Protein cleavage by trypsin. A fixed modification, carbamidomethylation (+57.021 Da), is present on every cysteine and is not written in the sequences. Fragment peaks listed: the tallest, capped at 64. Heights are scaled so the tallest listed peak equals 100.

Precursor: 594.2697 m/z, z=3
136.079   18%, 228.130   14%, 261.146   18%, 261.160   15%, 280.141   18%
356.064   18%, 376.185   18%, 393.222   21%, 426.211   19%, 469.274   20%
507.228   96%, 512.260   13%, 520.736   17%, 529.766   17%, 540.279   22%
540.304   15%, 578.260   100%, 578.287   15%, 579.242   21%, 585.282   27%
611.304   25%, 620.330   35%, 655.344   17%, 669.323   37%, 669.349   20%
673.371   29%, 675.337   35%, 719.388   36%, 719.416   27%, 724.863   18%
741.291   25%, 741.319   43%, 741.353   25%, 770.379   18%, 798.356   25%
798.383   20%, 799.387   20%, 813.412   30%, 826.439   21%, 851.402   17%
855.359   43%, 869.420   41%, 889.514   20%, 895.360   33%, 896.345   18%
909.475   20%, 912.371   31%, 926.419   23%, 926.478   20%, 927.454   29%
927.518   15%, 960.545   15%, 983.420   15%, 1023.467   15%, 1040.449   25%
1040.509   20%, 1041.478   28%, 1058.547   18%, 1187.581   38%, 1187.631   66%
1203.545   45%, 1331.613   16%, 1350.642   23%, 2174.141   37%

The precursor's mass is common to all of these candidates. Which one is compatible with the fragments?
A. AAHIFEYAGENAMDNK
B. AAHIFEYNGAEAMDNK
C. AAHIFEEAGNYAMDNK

Answer: C
b and y ion matches: 8 for A, 8 for B and 16 for C.

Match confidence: 99%
Fragment annotation: y2 (261.16), y3 (376.19), y4 (507.23), y5 (578.26), y6 (741.32), y7 (855.36), y8 (912.37), y9 (983.42), b3 (280.14), b4 (393.22), b6 (669.32), b7 (798.38), b8 (869.42), b9 (926.42), b10^2 (520.74), b11 (1203.55), y8-17 (895.36), b8-18 (851.40), b8-18^2 (426.21), b10-17 (1023.47), a7 (770.38), b7 13C (799.39)
Another precursor seems to contribute: GVAAGIVSSSLAR/2 at m/z 594.34, with b6 (469.27), y6 (620.33), y9 (889.51), y10 (960.55)